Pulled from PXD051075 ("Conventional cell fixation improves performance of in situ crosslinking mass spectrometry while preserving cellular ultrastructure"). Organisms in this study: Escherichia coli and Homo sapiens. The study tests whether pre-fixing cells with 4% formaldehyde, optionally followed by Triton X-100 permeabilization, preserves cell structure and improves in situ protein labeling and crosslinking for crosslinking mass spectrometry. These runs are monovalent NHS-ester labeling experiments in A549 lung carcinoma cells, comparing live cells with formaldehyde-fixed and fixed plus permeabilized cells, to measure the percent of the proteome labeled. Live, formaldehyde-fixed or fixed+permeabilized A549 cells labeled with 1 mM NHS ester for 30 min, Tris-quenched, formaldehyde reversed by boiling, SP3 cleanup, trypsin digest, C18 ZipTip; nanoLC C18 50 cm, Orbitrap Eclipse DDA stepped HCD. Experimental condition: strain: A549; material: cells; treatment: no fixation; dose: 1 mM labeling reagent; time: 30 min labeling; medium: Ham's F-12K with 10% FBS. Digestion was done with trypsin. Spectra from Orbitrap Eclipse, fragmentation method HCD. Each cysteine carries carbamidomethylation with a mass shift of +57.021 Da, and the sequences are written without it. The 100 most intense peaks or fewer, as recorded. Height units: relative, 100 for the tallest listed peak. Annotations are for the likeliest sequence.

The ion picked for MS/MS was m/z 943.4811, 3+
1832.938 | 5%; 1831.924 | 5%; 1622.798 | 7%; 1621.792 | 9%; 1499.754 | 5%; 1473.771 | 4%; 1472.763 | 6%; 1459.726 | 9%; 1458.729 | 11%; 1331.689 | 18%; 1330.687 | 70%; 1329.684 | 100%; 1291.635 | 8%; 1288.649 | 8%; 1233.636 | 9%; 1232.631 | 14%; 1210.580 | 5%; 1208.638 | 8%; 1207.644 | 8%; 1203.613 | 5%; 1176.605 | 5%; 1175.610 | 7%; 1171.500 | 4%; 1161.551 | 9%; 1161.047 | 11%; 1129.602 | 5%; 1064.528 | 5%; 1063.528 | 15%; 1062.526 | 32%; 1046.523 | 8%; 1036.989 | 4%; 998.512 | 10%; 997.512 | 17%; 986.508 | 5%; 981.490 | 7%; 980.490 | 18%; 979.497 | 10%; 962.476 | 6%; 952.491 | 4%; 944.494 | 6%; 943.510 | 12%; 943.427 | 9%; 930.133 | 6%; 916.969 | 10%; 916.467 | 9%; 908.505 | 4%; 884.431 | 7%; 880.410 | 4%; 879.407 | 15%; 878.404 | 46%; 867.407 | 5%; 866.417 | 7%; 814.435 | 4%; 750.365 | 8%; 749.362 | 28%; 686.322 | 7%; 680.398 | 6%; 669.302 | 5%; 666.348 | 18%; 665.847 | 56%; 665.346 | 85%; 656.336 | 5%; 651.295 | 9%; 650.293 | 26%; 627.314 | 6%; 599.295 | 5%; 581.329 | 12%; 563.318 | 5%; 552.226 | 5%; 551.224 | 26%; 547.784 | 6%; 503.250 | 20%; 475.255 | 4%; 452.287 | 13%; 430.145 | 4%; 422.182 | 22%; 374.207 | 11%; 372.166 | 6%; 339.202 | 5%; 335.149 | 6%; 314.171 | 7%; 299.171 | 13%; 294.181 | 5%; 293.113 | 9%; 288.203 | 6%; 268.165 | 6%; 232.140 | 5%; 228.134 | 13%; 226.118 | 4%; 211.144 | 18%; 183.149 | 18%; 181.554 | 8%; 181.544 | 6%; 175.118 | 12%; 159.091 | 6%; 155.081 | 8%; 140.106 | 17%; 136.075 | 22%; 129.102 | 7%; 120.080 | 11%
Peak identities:
mz,ion
175.118,y1
335.149,y2
422.182,y3
551.224,y4
650.293,y5
749.362,y6
878.404,y7
1062.526,y8
1175.610,y9
1232.631,y10
1329.684,y11
665.346,y11 2+
1458.729,y12
1621.792,y13
1831.924,y15
916.467,y15 2+
228.134,b2
299.171,b3
599.295,b5
686.322,b6
884.431,b8
997.512,b9
1207.644,b11
1499.754,b13
656.336,y11-H2O 2+
669.302,b6-NH3
866.417,b8-H2O
867.407,b8-NH3
979.497,b9-H2O
980.490,b9-NH3
155.081,int(PG)
183.149,int(LP-CO)
211.144,int(LP)
268.165,int(PGL)
293.113,int(YE)
314.171,int(K(prop)E)
372.166,int(NAW)
374.207,int(PIY)
452.287,int(PGLK(prop))
503.250,int(PIYE)
581.329,int(PGLK(prop)E)
680.398,int(PGLK(prop)EV)
136.075,Imm-Y
159.091,Imm-W
552.226,y4 iso1
651.295,y5 iso1
665.847,y11 2+ iso1
666.348,y11 2+ iso2
750.365,y6 iso1
879.407,y7 iso1
880.410,y7 iso2
916.969,y15 2+ iso1
981.490,b9-NH3 iso1
998.512,b9 iso1
1063.528,y8 iso1
1064.528,y8 iso2
1176.605,y9 iso1
1208.638,b11 iso1
1233.636,y10 iso1
1330.687,y11 iso1
1331.689,y11 iso2
1459.726,y12 iso1
1622.798,y13 iso1
1832.938,y15 iso1
Peptide call: INAWNSPTLPIYEPGLK(prop)EVVESCR
Posterior probability: 0.90
Modifications: propionylation on K17; Mass error: +0.0 ppm; Cleavages seen: 19 of 23; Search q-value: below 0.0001; Order not fixed by the main ion series: I1-N2, W4-N5, P7-T8, P10-I11